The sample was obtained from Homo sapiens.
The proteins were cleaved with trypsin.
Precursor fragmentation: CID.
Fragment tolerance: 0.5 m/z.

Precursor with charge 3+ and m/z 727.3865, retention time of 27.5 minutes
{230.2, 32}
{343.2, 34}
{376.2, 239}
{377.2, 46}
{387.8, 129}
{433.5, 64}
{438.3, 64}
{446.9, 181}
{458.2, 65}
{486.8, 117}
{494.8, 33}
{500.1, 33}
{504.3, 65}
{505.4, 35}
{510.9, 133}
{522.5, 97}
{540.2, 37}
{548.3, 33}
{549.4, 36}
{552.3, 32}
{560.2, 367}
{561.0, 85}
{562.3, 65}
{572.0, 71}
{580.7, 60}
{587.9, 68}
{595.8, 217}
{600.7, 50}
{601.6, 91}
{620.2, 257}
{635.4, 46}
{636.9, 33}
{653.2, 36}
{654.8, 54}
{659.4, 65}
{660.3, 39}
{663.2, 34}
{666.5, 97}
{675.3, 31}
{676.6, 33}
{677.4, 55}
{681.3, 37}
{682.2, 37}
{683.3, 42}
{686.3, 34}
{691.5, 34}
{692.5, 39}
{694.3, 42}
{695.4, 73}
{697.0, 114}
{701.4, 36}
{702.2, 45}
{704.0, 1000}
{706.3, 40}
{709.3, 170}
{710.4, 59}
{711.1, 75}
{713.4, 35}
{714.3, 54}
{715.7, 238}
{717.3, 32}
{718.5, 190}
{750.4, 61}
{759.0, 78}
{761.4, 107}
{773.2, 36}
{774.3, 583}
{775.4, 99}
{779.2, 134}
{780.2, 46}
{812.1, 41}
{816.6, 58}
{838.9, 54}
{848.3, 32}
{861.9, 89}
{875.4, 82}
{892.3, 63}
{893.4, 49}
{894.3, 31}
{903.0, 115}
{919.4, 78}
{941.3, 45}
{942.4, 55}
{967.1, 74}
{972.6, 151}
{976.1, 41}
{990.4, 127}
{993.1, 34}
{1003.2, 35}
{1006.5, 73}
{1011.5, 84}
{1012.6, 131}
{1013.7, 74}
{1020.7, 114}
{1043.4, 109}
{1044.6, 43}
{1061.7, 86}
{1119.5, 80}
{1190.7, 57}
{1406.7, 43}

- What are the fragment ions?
  y1 (376.2), y1 13C (377.2), y5^2 (387.8), b6^2 (446.9), b7^2 (510.9), b8^2 (560.2), y3 (562.3), y9^2 (580.7), b9^2 (595.8), y4-H2O (659.4), y4 (677.4), y11^2 (701.4), b11^2 (704.0), b5-H2O (761.4), y5 (774.3), y5 13C (775.4), b5 (779.2), b5 13C (780.2), y6 (875.4), b6 (892.3), b15^2 (903.0), y7 (990.4), b7 (1020.7), y8-H2O (1043.4), y8-H2O 13C (1044.6), b8 (1119.5), b9 (1190.7), b11 (1406.7)

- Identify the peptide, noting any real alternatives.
  [TMT6plex]-SSVFELQVADTPDGEK[TMT6plex]
Certainty: 0.99

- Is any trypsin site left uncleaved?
  No site was missed.

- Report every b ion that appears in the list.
  b5, b6, b7, b8, b9, b11 and b15.